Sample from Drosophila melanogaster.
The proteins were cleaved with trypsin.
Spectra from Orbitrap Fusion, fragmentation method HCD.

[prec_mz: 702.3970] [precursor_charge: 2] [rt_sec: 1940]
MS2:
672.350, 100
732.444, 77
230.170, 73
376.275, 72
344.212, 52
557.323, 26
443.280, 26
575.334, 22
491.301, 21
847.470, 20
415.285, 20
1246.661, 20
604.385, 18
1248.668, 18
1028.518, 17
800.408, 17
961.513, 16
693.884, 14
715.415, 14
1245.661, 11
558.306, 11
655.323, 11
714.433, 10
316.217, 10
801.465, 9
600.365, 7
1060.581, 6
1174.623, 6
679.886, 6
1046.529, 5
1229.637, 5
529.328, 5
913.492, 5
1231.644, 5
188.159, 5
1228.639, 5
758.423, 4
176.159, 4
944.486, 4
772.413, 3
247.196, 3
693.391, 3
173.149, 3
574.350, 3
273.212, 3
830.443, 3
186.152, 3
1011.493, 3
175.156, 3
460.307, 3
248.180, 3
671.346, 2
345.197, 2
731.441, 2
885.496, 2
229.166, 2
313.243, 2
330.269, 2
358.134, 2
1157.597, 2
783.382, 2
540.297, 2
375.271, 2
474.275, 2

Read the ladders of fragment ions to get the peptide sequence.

The precursor at m/z 702.3970 with charge 2+ has a neutral mass of 1402.779 Da.

y-ion ladder, read starting at the C-terminus, from H2O plus a proton (19.018):
y1 376.275: +357.257 = K(+229.16)
y2 491.301: +115.026 = D
y3 604.385: +113.084 = L/I
y4 732.444: +128.059 = Q
y5 847.470: +115.026 = D
y6 961.513: +114.043 = N
y7 1060.581: +99.068 = V
The last y ion falls 343.21 short of MH+, which corresponds to N with the terminal +229.16

b-ion series, N-terminus onward, starting at 1.007 (a proton):
b1 344.212: +343.205 = N with the terminal +229.16
b2 443.280: +99.068 = V
b3 557.323: +114.043 = N
b4 672.350: +115.027 = D
b5 800.408: +128.058 = Q
b6 913.492: +113.084 = L/I
b7 1028.518: +115.026 = D
What is left from the last b ion to MH+ less water: 357.26 = K(+229.16)

The matched peptide reads (tmt)-NVNDQIDK(tmt) and has a calculated mass of 1402.782 Da. These steps cannot tell L from I.

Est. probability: 99%
What each peak is: 376.275: y1, 491.301: y2, 604.385: y3, 732.444: y4, 847.470: y5, 961.513: y6, 1060.581: y7, 344.212: b1, 443.280: b2, 557.323: b3, 672.350: b4, 800.408: b5, 913.492: b6, 1028.518: b7, 474.275: y2-NH3, 714.433: y4-H2O, 715.415: y4-NH3, 830.443: y5-NH3, 944.486: y6-NH3, 540.297: b3-NH3, 655.323: b4-NH3, 783.382: b5-NH3, 1011.493: b7-NH3, 316.217: a1, 415.285: a2, 529.328: a3, 772.413: a5, 885.496: a6, 693.391: parent-H2O(2+), 693.884: parent-NH3(2+), 358.134: int(NDQ), 230.170: cleaved tag